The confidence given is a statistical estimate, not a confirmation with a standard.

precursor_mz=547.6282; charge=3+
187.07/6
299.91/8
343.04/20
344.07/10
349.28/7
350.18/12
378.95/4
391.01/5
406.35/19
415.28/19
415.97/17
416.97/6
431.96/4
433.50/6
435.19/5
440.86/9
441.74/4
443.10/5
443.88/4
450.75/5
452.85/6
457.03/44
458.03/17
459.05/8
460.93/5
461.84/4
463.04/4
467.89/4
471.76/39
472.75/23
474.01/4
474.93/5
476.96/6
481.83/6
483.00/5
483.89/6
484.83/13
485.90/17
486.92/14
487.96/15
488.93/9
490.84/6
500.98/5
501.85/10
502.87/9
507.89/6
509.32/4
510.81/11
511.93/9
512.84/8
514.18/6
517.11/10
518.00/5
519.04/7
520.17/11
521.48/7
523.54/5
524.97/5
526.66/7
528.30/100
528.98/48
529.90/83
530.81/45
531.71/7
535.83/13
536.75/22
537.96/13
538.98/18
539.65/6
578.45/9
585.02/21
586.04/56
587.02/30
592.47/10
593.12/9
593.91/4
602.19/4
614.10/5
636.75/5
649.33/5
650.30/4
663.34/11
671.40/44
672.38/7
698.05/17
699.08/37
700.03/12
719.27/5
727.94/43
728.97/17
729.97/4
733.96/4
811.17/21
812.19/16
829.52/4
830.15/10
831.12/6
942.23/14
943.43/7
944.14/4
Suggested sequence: DAIDAVLLMIENPAR
Estimated confidence: 75%
Alternative assignments: DAVEAVLLMIENPAR (prob. 25%)
Different peptides fit this precursor.
Precursor neutral mass: 1639.863 Da
Matched peaks, assuming the first: 343.04 [y3+], 457.03 [y4+], 586.04 [y5+], 699.08 [y6+], 830.15 [y7+], 415.97 [y7++], 528.98 [y9++], 578.45 [y10++], 671.40 [y12++], 727.94 [y13++], 299.91 [b3+], 485.90 [b5+], 585.02 [b6+], 811.17 [b8+], 942.23 [b9+], 471.76 [b9++], 528.30 [b10++], 592.47 [b11++], 350.18 [y6++ or b7++], 406.35 [b8++ or y7-H2O++], 698.05 [b7+ or b13++], 458.03 [y4+ isotope], 700.03 [y6+ isotope], 831.12 [y7+ isotope]

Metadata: The digestion used trypsin. Fragmentation mode: CID. Fragments were measured at unit resolution, so match them within 0.5 m/z.